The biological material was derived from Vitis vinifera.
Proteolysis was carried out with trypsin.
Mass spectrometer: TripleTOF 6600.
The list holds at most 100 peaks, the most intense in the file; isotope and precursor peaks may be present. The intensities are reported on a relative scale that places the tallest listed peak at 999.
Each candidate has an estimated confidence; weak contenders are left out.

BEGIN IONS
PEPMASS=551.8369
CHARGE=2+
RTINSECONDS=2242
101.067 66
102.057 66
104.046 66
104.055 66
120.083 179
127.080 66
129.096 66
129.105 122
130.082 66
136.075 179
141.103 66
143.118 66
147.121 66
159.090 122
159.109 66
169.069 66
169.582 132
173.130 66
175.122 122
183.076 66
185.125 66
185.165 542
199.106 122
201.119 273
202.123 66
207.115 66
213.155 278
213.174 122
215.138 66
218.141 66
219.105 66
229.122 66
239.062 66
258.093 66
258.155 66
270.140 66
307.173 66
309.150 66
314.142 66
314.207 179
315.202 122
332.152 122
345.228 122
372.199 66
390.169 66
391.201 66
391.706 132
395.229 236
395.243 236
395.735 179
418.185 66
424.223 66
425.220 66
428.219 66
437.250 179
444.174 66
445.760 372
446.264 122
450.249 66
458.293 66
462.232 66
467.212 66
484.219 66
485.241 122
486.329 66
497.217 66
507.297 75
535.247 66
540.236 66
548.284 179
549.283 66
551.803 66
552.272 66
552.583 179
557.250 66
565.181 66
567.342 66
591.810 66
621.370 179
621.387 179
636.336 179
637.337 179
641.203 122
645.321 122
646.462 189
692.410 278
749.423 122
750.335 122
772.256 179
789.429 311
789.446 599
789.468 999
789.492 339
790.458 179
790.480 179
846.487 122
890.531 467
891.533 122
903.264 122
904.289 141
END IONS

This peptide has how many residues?
Number of residues: 10.

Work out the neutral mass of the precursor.
(m/z − 1.00728) × 2 = 1101.659 Da.

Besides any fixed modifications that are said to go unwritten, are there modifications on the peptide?
No, none.

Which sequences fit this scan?
LVTPAYIAVR
Estimated confidence: 99%

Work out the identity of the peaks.
m/z 136.075: imm Y
m/z 175.122: y_1
m/z 185.165: a_2
m/z 213.155: b_2
m/z 270.140: int(TPA)
m/z 314.207: b_3
m/z 345.228: y_3
m/z 395.229: y_7^2
m/z 395.735: y_7^2 M+1
m/z 437.250: y_8-17^2
m/z 445.760: y_8^2
m/z 446.264: y_8^2 M+1
m/z 458.293: y_4
m/z 621.370: y_5
m/z 692.410: y_6
m/z 789.468: y_7
m/z 790.458: y_7 M+1
m/z 790.480: y_7 M+1
m/z 890.531: y_8
m/z 891.533: y_8 M+1

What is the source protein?
Peptidase A1 domain-containing protein (VitviT2T_020228, A0ABY9D3Q3), residues 325 to 334 (other genes whose proteins hold it: 3).

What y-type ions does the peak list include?
y1, y3, y4, y5, y6, y7 and y8.

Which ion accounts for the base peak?
At m/z 789.468: y_7, corresponding to the last 7 residues (PAYIAVR), charge 1+.